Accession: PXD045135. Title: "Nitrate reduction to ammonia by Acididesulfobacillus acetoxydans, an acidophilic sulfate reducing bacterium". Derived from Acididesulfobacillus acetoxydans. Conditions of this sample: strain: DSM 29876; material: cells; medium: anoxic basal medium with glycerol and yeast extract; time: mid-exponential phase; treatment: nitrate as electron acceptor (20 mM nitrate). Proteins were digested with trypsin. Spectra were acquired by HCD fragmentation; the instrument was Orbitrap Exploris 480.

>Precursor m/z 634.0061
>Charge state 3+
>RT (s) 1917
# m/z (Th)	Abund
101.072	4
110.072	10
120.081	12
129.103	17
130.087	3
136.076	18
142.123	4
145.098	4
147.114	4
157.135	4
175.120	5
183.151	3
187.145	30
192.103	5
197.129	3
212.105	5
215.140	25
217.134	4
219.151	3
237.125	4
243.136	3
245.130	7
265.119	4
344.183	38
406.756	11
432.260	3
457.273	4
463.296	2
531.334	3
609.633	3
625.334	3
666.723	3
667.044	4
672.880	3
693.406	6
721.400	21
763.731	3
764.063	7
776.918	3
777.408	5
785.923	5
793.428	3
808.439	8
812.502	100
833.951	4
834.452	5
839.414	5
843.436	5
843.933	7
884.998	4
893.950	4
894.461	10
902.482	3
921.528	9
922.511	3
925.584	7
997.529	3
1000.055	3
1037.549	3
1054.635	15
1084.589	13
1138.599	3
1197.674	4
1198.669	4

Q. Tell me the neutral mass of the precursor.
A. The neutral mass is 1898.996 Da, from (m/z − 1.00728) × 3.

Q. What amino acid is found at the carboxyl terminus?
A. Arginine, R.

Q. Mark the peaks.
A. 175.120 is y1+ +R | 693.406 is y5+ | 808.439 is y6+ +D | 921.528 is y7+ +L | 1084.589 is y8+ +Y | 1197.674 is y9+ +I | 672.880 is y10++ +F | 721.400 is y11++ +P | 785.923 is y12++ +E | 843.436 is y13++ +D | 893.950 is y14++ +T | 215.140 is b2+ +IT | 776.918 is y12-H2O++ | 777.408 is y12-NH3++ | 197.129 is b2-H2O+ | 187.145 is a2+ | 120.081 is immonium F | 136.076 is immonium Y | 843.933 is y13++ isotope | 1198.669 is y9+ isotope

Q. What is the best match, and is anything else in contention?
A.
#1 ITDEPFIYLDKNYIR (0.99)
Apparently also in the isolation window: TLEIPAIVGTVR, 2+, precursor 634.89. Ions: 344.183 is b3+ | 432.260 is y4+ | 812.502 is y8+ | 925.584 is y9+ | 1054.635 is y10+